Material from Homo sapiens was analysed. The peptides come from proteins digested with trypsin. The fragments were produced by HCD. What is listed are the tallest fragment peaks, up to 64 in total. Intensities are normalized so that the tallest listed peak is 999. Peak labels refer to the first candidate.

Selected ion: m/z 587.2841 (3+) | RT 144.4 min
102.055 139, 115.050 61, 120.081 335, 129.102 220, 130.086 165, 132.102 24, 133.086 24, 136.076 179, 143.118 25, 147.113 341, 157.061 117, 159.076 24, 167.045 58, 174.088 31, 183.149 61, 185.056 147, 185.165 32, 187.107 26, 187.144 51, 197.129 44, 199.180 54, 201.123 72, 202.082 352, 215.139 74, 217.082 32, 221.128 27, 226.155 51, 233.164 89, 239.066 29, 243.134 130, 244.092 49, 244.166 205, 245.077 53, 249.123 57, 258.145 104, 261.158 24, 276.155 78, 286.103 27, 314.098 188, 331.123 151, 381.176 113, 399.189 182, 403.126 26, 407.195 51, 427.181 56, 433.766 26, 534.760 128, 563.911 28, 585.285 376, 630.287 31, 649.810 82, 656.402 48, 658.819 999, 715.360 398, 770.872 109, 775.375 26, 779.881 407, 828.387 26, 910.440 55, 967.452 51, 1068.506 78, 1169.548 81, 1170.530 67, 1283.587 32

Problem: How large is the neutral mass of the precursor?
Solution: It is 1758.830 Da, since (m/z − 1.00728) × 3 gives that value.

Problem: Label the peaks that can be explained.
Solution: y1 +K 147.113; y2 +E 276.155; y3 +M 407.195; y8 1068.506; y8^2 534.760; y9^2 +T 585.285; y10^2 +F 658.819; y11^2 +L 715.360; y12^2 +E 779.881; b2 +SN 202.082; b3 +E 331.123; y1-18 129.102; y1-17 130.086; y2-18 258.145; y10-18^2 649.810; y12-18^2 770.872; y13-17^2 828.387; b2-17 185.056; b3-17 314.098; b4-17 427.181; a2 174.088; internal EL-28 215.139; internal FT-28 221.128; internal LF-28 233.164; internal EL 243.134; internal NE 244.092; internal FT 249.123; internal LF 261.158; immonium E 102.055; immonium F 120.081

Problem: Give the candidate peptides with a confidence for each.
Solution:
  SNELFTTFRQEMEK | high, 99%